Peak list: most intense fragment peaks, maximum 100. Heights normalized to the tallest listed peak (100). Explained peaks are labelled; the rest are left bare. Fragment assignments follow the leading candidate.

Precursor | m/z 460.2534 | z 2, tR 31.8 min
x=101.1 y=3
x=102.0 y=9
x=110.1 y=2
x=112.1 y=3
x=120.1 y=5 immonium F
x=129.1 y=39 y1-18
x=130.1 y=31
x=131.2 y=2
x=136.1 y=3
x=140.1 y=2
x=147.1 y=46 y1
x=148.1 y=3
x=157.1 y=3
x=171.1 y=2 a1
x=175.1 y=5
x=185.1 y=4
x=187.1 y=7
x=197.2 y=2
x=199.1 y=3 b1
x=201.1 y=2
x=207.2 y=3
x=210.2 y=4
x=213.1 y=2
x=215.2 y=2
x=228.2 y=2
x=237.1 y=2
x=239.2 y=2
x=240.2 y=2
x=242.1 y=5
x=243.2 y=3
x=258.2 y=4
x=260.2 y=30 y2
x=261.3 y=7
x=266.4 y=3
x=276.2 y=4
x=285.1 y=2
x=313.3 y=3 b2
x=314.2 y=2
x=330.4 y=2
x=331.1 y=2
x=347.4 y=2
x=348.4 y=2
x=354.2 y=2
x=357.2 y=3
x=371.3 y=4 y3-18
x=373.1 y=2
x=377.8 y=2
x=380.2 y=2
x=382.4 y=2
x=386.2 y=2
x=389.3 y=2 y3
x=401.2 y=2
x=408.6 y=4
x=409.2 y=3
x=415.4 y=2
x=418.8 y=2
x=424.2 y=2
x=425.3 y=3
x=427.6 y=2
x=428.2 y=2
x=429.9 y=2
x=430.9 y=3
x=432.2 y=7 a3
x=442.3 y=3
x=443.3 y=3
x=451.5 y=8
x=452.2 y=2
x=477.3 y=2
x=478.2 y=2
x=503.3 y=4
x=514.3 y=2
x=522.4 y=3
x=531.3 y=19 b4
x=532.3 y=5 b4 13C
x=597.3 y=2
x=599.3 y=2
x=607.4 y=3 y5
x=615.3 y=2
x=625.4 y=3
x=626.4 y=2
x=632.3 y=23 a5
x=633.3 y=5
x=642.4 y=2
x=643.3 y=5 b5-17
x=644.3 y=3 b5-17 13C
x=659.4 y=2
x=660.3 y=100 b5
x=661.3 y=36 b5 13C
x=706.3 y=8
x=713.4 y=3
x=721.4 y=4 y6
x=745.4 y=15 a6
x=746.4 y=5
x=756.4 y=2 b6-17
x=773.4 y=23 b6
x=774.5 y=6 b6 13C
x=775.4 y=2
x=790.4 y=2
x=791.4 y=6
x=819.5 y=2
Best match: [Acetyl]-RNFAELK (confidence 85%)
PTMs: acetylation on the N-terminus
Molecular formula: C41H66N12O12
Calculated mass: 918.4923 Da
Error: -0.1 ppm
Bond coverage: 5 of 6
Observed mass: 918.492 Da

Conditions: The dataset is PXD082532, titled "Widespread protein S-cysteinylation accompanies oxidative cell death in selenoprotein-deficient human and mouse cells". The study covers Homo sapiens and Mus musculus. Sample conditions: extract: in-gel tryptic digest. Digestion protease: trypsin. Setup: Orbitrap Fusion Lumos, HCD. Fragments were measured at unit resolution, so match them within 0.5 m/z.